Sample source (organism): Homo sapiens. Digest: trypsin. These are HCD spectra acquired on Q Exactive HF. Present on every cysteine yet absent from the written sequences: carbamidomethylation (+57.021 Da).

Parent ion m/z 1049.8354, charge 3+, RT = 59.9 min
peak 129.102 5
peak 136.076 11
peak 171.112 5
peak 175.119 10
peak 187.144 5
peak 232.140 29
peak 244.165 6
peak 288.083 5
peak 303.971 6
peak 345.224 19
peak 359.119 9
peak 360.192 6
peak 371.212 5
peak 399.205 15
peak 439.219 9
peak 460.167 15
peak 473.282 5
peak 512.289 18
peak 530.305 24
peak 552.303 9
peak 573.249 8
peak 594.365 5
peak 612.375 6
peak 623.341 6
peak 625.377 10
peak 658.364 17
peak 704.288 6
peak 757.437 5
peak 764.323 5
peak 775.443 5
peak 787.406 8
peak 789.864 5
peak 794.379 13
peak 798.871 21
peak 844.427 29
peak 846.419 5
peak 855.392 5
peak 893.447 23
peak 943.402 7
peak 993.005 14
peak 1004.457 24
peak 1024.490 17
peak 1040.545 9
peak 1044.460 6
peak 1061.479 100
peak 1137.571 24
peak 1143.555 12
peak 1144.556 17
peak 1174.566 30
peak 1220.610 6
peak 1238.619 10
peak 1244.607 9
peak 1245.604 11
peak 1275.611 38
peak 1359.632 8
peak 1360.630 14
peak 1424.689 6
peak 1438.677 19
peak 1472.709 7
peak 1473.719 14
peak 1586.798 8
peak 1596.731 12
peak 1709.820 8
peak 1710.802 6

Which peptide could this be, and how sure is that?
VASGNDHLVMLTADGDLYTLGCGEQGQLGR
Match confidence: high, 99%
Alternatives: none

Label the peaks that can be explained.
mz,ion
175.119,y1
232.140,y2
345.224,y3
473.282,y4
530.305,y5
658.364,y6
787.406,y7
844.427,y8
1004.457,y9
1061.479,y10
1174.566,y11
1275.611,y12
1438.677,y13
171.112,b2
794.379,b8
893.447,b9
1024.490,b10
1137.571,b11
1238.619,b12
1424.689,b14
1596.731,b16
798.871,b16(2+)
1709.820,b17
1044.460,y10-NH3
1220.610,b12-H2O
789.864,b16-H2O(2+)
288.083,internal DGD
359.119,internal ADGD
136.076,imm Y

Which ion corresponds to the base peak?
Ion y10 is the peak at m/z 1061.479: the last 10 residues (GCGEQGQLGR), charge 1+.

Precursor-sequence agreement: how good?
The m/z should be 1049.8326 in theory, so the error is +2.6 ppm.

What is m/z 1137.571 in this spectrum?
Peak m/z 1137.571 -> b11: the first 11 residues (VASGNDHLVML), charge 1+.